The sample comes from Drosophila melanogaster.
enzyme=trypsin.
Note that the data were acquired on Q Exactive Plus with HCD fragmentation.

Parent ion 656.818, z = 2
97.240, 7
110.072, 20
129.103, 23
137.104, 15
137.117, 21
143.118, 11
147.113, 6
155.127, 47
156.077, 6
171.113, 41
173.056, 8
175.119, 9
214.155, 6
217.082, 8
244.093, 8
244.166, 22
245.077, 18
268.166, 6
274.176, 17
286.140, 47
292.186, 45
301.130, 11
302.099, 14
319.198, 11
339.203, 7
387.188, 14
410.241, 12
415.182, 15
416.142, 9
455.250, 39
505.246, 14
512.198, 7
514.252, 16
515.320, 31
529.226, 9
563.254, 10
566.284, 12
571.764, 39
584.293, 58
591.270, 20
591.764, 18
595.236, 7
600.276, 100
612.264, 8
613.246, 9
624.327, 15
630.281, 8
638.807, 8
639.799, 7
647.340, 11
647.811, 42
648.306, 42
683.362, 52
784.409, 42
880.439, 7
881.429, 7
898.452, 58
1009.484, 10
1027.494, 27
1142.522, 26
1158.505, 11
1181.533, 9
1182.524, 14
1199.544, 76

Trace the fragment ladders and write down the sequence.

Precursor m/z 656.818, charge 2+, neutral mass 1311.621 Da.

y series (read from the C-terminus; start 19.018, water plus a proton):
y1 155.127: +136.109 = K(+8.01)
y2 292.186: +137.059 = H
y3 455.250: +163.064 = Y
y4 584.293: +129.043 = E
y5 683.362: +99.069 = V
y6 784.409: +101.047 = T
y7 898.452: +114.043 = N
y8 1027.494: +129.042 = E
y9 1142.522: +115.028 = D
y10 1199.544: +57.022 = G
Spacing between the final y ion and MH+: 113.08 = L/I

b ions: N-terminus first, starting mass one proton (1.007):
b2 171.113: +170.106 = a mass that would fit A + V, or G + L/I
b3 286.140: +115.027 = D
b4 415.182: +129.042 = E
b5 529.226: +114.044 = N
b(n) 1158.505: +629.279 = a gap that this step does not resolve
MH+ less water exceeds the last b ion by 136.11, corresponding to K(+8.01)

Peptide: IGDENTVEYHK[+8.0142] | calculated mass: 1311.619 Da. The mass differences alone cannot distinguish L from I.

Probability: 0.99
Peak annotations:
110.07,imm H
137.12,y(1)-H2O
143.12,a(2)
155.13,y(1)
171.11,b(2)
173.06,int(GD)
217.08,int(DE-CO)
244.09,int(EN)
245.08,int(DE)
274.18,y(2)-H2O
286.14,b(3)
292.19,y(2)
301.13,int(YH)
302.10,int(GDE)
387.19,a(4)
415.18,b(4)
416.14,int(GDEN)
455.25,y(3)
505.25,y(8)-H2O++
512.20,b(5)-NH3
514.25,y(8)++
529.23,b(5)
563.25,y(9)-NH3++
566.28,y(4)-H2O
571.76,y(9)++
584.29,y(4)
591.27,y(10)-H2O++
591.76,y(10)-NH3++
600.28,y(10)++
612.26,b(6)-H2O
613.25,b(6)-NH3
647.81,p-H2O++
648.31,p-NH3++
683.36,y(5)
784.41,y(6)
880.44,y(7)-H2O
881.43,y(7)-NH3
898.45,y(7)
1009.48,y(8)-H2O
1027.49,y(8)
1142.52,y(9)
1158.51,b(10)
1181.53,y(10)-H2O
1182.52,y(10)-NH3
1199.54,y(10)